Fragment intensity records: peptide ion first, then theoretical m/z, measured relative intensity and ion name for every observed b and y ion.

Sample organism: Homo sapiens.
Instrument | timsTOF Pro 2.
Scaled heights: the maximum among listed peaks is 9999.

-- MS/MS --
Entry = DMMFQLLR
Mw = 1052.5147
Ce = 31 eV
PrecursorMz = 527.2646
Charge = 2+
m/z        intensity  assignment
================================
247.075    6591       b2
378.115    5795       b3
529.346    9999       y4
676.414    6933       y5
807.455    2783       y6
938.495    4260       y7

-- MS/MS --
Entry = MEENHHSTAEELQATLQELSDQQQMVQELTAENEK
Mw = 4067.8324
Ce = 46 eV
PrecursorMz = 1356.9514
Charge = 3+
m/z        intensity  assignment
================================
390.198    7607       y3
590.278    6791       y5
691.326    2663       y6
768.823    7392       b13++
778.294    3750       b6
804.341    4782       b14++
804.410    5219       y7
854.865    9999       b15++
975.437    7880       b17++
1160.579   4130       y10
1181.066   870        y20++

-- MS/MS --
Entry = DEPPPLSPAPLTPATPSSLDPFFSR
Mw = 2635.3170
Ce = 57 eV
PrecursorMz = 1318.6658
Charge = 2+
m/z        intensity  assignment
================================
653.341    9999       y5
736.351    5034       b7
904.441    8319       b9
968.484    4831       y8
1055.516   5034       y9
1215.626   7382       b12

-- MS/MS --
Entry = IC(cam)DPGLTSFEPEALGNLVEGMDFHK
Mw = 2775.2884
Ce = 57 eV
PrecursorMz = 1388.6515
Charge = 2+
m/z        intensity  assignment
================================
431.240    9999       y3
486.202    4384       b4
546.267    2710       y4
656.307    4877       b6
677.308    4336       y5
734.329    3498       y6
757.355    2759       b7
863.372    4384       y7
962.440    1232       y8
1075.524   2610       y9
1656.805   2759       y15

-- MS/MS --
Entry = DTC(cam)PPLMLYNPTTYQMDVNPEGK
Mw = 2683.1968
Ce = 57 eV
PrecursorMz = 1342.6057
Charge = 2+
m/z        intensity  assignment
================================
377.113    3076       b3
430.230    9999       y4
643.341    2339       y6
684.302    2185       b6
758.368    1908       y7
815.343    2739       b7
889.408    1877       y8
928.427    1969       b8
1017.467   2983       y9
1091.490   2339       b9
1205.533   2185       b10
1281.578   1631       y11
1302.586   1846       b11
1479.678   2031       y13

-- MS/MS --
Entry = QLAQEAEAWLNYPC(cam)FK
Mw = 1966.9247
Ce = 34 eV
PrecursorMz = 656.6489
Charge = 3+
m/z        intensity  assignment
================================
454.212    9999       y3
551.265    6171       y4
641.325    5859       b6
714.328    5156       y5
770.368    7734       b7
828.371    4687       y6
828.380    4921       y13++
841.405    6796       b8
941.455    5703       y7
1027.484   3203       b9